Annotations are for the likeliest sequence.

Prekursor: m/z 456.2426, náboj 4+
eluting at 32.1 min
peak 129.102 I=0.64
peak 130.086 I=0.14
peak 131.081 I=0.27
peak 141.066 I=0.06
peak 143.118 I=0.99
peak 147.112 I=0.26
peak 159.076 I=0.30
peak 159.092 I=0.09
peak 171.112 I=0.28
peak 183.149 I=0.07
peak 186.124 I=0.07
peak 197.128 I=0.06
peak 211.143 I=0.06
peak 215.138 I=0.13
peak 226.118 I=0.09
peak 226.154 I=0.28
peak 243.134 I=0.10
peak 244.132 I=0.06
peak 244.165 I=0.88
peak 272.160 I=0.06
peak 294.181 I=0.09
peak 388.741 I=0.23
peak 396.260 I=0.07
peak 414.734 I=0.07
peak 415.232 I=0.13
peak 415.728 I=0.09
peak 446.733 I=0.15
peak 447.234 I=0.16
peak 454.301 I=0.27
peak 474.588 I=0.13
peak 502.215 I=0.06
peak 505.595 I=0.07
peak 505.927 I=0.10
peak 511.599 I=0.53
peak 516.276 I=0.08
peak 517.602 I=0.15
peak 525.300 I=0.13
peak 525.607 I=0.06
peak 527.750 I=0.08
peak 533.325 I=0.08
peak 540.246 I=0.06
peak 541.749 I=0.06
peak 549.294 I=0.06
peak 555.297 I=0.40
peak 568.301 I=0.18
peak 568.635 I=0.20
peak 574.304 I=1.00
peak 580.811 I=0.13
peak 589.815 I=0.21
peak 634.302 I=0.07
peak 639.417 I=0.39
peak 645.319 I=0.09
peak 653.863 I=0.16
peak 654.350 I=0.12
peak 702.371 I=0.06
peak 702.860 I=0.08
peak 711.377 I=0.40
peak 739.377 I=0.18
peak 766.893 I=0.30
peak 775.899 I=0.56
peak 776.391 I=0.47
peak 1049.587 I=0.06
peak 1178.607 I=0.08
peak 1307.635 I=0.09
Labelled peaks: 147.112 (y1 +K); 244.165 (y2 +P); 454.301 (y4 +PL); 639.417 (y6 +GK); 388.741 (y7 2+ +H); 1049.587 (y9 +SW); 525.300 (y9 2+); 589.815 (y10 2+ +E); 653.863 (y11 2+ +K); 711.377 (y12 2+ +D); 474.588 (y12 3+); 775.899 (y13 2+ +E); 517.602 (y13 3+); 555.297 (y14 3+ +I); 574.304 (y15 3+ +G); 159.076 (b2 +TG); 272.160 (b3 +I); 129.102 (y1-H2O); 130.086 (y1-NH3); 226.154 (y2-H2O); 580.811 (y10-H2O 2+); 702.371 (y12-H2O 2+); 702.860 (y12-NH3 2+); 766.893 (y13-H2O 2+); 141.066 (b2-H2O); 131.081 (a2); 143.118 (int GI-CO); 171.112 (int GI); 183.149 (int PL-CO); 186.124 (int GK); 211.143 (int PL); 215.138 (int IE-CO); 243.134 (int IE); 396.260 (int GKPL); 502.215 (int EDKE); 159.092 (imm. W)
Peptide: TGIEDKESWHGKPLPK
Confidence: 0.99
Other candidates: nothing close
Formula: C82H128N22O25 | Calculated monoisotopic mass: 1820.9421 Da | Error: -0.4 ppm | Bonds covered: 12 of 15 | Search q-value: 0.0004 | Protein: Transketolase (TKT, Q6B855) | Residues: 249-264 | Protein's organism: Bos taurus | Observed mass: 1820.941 Da | Cleavage: one end was not made by the enzyme

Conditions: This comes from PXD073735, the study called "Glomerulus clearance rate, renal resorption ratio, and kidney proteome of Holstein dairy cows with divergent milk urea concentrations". The sample is from Bos taurus. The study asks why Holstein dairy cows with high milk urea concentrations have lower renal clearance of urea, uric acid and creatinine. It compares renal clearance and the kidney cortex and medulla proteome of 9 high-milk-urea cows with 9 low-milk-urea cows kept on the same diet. The protease here was trypsin. Analysis was carried out on Q Exactive HF.